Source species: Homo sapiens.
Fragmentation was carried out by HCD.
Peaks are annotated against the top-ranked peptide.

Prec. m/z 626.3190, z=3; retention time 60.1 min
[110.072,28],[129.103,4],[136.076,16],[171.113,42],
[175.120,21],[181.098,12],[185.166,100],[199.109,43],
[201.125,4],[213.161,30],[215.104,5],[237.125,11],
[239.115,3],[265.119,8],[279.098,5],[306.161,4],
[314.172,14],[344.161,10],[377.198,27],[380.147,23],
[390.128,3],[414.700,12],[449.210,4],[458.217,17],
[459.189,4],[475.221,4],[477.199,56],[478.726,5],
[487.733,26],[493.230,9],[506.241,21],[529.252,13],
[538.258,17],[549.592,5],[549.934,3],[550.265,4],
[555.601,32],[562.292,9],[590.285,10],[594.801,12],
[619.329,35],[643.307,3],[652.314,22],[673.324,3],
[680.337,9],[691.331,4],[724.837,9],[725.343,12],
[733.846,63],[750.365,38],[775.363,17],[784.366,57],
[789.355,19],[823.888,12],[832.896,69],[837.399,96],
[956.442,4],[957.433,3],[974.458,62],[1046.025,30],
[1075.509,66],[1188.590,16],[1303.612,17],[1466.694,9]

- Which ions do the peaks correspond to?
  a2 (185.166) | y7 (837.399) | y14²⁺ (832.896) | y9 (1075.509) | y12²⁺ (733.846) | y8 (974.458) | y13²⁺ (784.366) | int PTYD (477.199) | int PT (199.109) | int PT-CO (171.113) | y6 (750.365) | y5 (619.329) | y14³⁺ (555.601) | b2 (213.161) | immonium H (110.072) | y3 (377.198) | y8²⁺ (487.733) | int TYD (380.147) | y11²⁺ (652.314) | y1 (175.120) | y4 (506.241) | y11 (1303.612) | y9²⁺ (538.258) | y13-H2O²⁺ (775.363) | immonium Y (136.076) | y10 (1188.590) | int LEA (314.172) | y9-H2O²⁺ (529.252) | y14-H2O²⁺ (823.888) | y10²⁺ (594.801) | y12-H2O²⁺ isotope (725.343) | int PT-H2O (181.098) | int TY-CO (237.125) | int PTYDI (590.285) | y12-H2O²⁺ (724.837) | y12 (1466.694) | int TYDI (493.230) | int TY (265.119) | int YD (279.098) | y8-H2O²⁺ (478.726) | y8-H2O (956.442) | int PTYDIT (691.331) | y2 (306.161) | int TH (239.115) | y8-NH3 (957.433) | y11-H2O²⁺ (643.307)

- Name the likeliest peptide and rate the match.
  VLPTYDITHSMLEAMR
Assignment confidence: 99%
Alternatives: n/a